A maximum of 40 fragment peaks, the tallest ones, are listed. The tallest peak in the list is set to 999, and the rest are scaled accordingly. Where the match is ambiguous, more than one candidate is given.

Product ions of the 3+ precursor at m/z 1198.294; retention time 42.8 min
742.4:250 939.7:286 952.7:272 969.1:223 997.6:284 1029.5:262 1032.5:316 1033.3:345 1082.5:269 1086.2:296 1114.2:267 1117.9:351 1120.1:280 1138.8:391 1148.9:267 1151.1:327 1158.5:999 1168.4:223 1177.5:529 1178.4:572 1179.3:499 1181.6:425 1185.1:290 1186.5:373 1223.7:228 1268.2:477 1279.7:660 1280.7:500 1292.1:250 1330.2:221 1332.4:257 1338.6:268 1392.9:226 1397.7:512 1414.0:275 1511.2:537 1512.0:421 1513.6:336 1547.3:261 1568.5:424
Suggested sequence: SASTLLNLMQQATAVADRTEVLGPIDEAPVSAAPR
Confidence: 0.90
Elemental formula: C153H258N44O53S
Cleavages seen: 11 of 34
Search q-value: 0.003
Protein: Probable peptidoglycan biosynthesis protein MviN (mviN, P9WJK3)
Location: 929-963
Precursor neutral mass: 3591.860 Da
Order not fixed by the main ion series: S1-L6, N7-L8, M9-A12, A16-D17, R18-V21, P24-V30, S31-R35
What each peak is:
mz,ion
1279.7,y13
1511.2,y29++
1397.7,y27++
1280.7,y13 isotope
1186.5,b23++
1117.9,y22++
1032.5,y20++
939.7,y18++
1082.5,y21++
1547.3,b30++
1392.9,y14
1168.4,y23++

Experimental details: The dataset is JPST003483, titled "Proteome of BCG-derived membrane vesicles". The biological material was derived from Mycobacterium tuberculosis variant bovis BCG. The sample: strain: BCG; material: membrane vesicles; extract: SDS-PAGE in-gel tryptic digest. Protease for the digest: trypsin. Acquisition was done on LTQ Orbitrap Velos Pro. The fragment scans are low resolution (about ±0.5 m/z).